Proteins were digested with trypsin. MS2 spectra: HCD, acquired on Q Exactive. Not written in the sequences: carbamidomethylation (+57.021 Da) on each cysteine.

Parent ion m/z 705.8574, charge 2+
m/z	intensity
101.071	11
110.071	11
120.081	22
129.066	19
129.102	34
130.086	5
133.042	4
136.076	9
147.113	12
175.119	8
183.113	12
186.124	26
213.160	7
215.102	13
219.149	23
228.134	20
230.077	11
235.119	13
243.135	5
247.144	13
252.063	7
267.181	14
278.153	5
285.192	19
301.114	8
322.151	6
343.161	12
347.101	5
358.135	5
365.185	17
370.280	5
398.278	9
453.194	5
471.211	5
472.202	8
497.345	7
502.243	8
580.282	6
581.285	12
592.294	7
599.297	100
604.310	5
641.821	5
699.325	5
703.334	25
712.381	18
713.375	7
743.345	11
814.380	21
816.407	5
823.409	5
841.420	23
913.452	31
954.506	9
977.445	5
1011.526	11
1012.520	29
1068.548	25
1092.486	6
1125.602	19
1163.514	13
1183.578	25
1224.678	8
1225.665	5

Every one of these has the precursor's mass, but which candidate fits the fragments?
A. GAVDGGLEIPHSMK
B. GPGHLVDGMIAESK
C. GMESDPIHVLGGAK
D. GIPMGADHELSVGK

Option: A; peptide: GAVDGGLEIPHSMK.

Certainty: secure, 99%
Ion assignments: 101.07 a2, 110.07 imm(H), 129.07 b2, 129.10 y1-18, 130.09 y1-17, 147.11 y1, 215.10 internal VD, 228.13 b3, 230.08 internal DGG, 235.12 internal PH, 243.14 internal LE, 278.15 y2, 322.15 internal PHS, 343.16 b4, 365.19 y3, 453.19 internal PHSM, 502.24 y4, 581.29 y5-18, 592.29 y11^2, 599.30 y5, 641.82 y12^2, 699.33 b8, 712.38 y6, 823.41 y7-18, 841.42 y7, 954.51 y8, 1011.53 y9, 1068.55 y10, 1183.58 y11
Apparently also in the isolation window: GKVIVVAYANYGR [z=2] - 175.12 y1, 186.12 b2, 285.19 b3, 398.28 b4, 497.35 b5, 580.28 y5, 743.35 y6, 814.38 y7, 913.45 y8, 1012.52 y9, 1125.60 y10, 1224.68 y11